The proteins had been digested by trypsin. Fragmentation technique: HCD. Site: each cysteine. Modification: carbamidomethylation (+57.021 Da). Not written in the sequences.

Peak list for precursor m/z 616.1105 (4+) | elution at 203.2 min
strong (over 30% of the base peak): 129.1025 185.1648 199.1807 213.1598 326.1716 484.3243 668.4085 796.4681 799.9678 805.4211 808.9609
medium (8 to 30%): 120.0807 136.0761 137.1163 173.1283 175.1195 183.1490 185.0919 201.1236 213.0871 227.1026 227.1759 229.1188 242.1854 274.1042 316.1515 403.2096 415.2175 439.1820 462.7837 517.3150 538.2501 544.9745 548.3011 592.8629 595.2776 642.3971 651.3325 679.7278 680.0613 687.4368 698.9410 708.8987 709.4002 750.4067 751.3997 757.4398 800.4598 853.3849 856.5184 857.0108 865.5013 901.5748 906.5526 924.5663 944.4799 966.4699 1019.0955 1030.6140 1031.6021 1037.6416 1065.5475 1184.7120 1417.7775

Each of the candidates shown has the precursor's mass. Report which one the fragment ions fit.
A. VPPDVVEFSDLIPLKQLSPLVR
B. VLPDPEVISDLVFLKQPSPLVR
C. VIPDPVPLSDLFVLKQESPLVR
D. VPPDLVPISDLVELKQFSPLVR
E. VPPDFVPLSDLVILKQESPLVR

B: VLPDPEVISDLVFLKQPSPLVR. Matched b and y ions by option: 2 for A, 19 for B, 5 for C, 2 for D and 2 for E.

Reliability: very high
Interpreted peaks:
175.12	y1+
484.32	y4+
668.41	y6+
796.47	y7+
924.57	y8+
462.78	y8++
1037.64	y9+
1184.71	y10+
592.86	y10++
642.40	y11++
698.94	y12++
799.97	y14++
856.52	y15++
1019.10	y18++
679.73	y18+++
213.16	b2+
651.33	b6+
750.41	b7+
1065.55	b10+
906.55	y8-H2O+
185.16	a2+
173.13	IS-CO internal
185.09	PS internal
201.12	IS internal
213.09	PD internal
227.10	PE internal
229.12	EV internal
242.19	LK internal
316.15	ISD internal
326.17	LPD internal
415.22	VISD internal
439.18	PDPE internal
517.32	FLKQ internal
538.25	PDPEV internal
120.08	Imm-F
680.06	y18+++ isotope